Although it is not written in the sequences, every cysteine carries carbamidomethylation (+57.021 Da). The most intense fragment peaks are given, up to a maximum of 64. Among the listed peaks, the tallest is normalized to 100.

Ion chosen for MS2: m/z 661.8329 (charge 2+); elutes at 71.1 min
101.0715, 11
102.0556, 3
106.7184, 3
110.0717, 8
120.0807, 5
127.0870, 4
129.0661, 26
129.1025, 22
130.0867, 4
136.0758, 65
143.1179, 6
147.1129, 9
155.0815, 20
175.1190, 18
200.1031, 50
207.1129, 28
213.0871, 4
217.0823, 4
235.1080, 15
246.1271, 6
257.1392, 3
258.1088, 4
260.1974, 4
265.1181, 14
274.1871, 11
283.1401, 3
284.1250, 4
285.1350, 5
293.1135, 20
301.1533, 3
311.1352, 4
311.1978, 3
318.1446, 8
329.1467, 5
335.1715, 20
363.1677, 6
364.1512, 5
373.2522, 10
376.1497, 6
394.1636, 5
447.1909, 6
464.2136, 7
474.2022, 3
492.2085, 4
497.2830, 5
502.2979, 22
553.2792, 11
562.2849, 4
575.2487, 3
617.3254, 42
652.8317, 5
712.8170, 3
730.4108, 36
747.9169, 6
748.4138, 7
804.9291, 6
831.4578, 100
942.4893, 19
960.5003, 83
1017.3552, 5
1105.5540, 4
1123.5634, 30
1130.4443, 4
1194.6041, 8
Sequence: GAAYETLN(+0.98)EVVR 0.99
PTMs: deamidation on N8; Formula: C57H91N15O21; Theoretical neutral mass: 1321.6514 Da; Precursor error: -0.1 ppm; Cleavages seen: 10 of 11; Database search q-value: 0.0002; Order not fixed by the main ion series: G1-A2
Annotated peaks:
101.0715	a2
102.0556	imm(E)
129.0661	b2
136.0758	imm(Y)
175.1190	y1
200.1031	b3
207.1129	int(AY-CO)
235.1080	int(AY)
265.1181	int(YE-CO)
274.1871	y2
293.1135	int(YE)
335.1715	a4
363.1677	b4
364.1512	int(AYE)
373.2522	y3
376.1497	int(YET-H2O)
394.1636	int(YET)
464.2136	a5
474.2022	b5-H2O
492.2085	b5
502.2979	y4
553.2792	y9-H2O++
562.2849	y9++
575.2487	b6-H2O
617.3254	y5
652.8317	prec-H2O++
730.4108	y6
831.4578	y7
942.4893	y8-H2O
960.5003	y8
1105.5540	y9-H2O
1123.5634	y9
1194.6041	y10

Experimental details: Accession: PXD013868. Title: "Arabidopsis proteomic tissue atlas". The biological material was derived from Arabidopsis thaliana. Conditions of this sample: strain: Columbia-0; genotype: wild type. Protease: trypsin. For these measurements the instrument was Q Exactive HF and fragmentation was done by HCD.